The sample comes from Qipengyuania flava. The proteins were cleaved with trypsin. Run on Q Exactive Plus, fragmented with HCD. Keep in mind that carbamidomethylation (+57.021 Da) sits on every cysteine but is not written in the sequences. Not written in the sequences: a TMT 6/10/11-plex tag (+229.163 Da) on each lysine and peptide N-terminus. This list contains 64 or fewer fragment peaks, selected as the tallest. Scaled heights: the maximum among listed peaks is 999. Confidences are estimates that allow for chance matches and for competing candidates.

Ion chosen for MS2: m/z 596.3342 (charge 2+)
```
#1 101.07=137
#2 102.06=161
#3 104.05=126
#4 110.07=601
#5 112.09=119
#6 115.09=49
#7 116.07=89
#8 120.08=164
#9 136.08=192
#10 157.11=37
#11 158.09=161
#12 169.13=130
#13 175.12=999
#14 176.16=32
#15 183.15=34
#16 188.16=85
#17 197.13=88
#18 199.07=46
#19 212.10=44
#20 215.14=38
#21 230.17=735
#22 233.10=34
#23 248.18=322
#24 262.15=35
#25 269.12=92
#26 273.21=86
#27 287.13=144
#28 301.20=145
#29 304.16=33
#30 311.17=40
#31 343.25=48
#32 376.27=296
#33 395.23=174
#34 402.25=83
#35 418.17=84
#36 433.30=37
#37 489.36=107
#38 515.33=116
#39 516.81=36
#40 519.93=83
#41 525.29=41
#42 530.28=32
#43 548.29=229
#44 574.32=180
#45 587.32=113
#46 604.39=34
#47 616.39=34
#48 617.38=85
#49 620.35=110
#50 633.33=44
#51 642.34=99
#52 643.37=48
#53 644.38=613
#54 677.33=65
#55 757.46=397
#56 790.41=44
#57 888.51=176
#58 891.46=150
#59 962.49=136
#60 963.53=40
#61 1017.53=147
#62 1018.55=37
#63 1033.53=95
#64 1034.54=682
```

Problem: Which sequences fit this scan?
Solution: ATLELMER 99%

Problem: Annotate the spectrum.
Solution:
immonium E	102.06
immonium M	104.05
immonium R-NH3	112.09
y1-H2O	157.11
y1-NH3	158.09
y1	175.12
TL-H2O internal	197.13
TL internal	215.14
tag ion	230.17
a1	273.21
y2-NH3	287.13
b1	301.20
y2	304.16
b2	402.25
y3-NH3	418.17
b3	515.33
y4-H2O	530.28
y4	548.29
precursor-H2O²⁺	587.32
a4	616.39
b4	644.38
y5	677.33
b5	757.46
y6	790.41
b6	888.51
y7	891.46

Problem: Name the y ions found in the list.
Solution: y1, y2, y4, y5, y6 and y7.